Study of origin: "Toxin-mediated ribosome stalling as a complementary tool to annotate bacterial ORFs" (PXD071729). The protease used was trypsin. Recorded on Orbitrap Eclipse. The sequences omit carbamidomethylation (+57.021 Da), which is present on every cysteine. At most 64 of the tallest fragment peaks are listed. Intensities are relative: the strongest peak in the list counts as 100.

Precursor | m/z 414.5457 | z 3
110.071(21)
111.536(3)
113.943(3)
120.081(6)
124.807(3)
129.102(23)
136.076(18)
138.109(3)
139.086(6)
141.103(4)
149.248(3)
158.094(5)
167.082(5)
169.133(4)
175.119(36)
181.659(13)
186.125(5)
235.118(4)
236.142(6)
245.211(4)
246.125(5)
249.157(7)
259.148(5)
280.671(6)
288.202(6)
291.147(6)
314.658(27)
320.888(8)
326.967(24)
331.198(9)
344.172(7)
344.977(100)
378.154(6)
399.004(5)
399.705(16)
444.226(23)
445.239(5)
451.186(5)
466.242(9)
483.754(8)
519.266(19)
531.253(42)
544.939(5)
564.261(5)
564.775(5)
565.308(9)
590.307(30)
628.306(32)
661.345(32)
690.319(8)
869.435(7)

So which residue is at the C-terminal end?
Arginine (R).

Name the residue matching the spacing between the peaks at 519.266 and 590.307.
They sit 71.041 apart, and that matches alanine (A) (residue mass 71.037).

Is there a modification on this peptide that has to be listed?
Yes. The peptide carries the following: oxidation on M1.

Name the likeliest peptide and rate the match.
M[Oxidation]KPAHAAASWR
Match confidence: very strong

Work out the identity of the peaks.
y1 (175.119), y4 (519.266), y5 (590.307), y6 (661.345), y7++ (399.705), y8 (869.435), y9++ (483.754), b4 (444.226), b5++ (291.147), y1-NH3 (158.094), y2-NH3 (344.172), b5-NH3 (564.261), H immonium (110.071)